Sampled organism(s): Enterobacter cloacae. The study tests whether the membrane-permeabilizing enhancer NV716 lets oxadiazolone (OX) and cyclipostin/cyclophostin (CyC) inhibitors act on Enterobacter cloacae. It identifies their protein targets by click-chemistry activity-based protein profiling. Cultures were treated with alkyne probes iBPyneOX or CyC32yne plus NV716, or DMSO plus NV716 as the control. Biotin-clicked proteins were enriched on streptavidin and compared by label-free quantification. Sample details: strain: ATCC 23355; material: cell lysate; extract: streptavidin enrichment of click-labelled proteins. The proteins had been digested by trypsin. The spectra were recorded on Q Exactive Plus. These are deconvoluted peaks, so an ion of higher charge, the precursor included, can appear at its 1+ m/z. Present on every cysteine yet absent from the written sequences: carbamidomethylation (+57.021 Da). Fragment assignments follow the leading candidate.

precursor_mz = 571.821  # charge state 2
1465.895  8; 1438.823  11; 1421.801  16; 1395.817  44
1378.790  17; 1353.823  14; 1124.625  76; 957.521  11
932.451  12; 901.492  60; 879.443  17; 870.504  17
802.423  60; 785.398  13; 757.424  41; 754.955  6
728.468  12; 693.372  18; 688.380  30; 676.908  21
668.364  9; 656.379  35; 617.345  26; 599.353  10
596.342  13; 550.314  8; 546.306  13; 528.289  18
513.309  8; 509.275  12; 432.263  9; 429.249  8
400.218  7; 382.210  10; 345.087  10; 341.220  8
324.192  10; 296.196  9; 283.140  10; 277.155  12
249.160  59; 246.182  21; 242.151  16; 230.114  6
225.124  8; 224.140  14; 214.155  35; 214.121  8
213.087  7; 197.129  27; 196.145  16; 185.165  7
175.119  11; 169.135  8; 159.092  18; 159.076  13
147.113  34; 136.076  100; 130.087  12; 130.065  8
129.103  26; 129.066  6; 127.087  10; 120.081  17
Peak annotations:
y1	147.11
y2	246.18
y3	432.26
y4	546.31
y5	617.35
y6	688.38
y7	802.42
y8	901.49
b2	242.15
b3	341.22
y1-18	129.10
y1-17	130.09
y7-17	785.40
b2-18	224.14
b2-17	225.12
b3-17	324.19
b5-17	509.28
b7-18	693.37
b8-18	879.44
a2	214.16
W immonium	159.09
Best candidate: QLVNAANWVK (0.99)
Modifications: none
Theoretical neutral mass: 1141.6244 Da
Explained intensity: 37%
Backbone bonds with an ion: 8 of 9
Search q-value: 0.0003
Residues whose order the peaks leave open: Q1-L2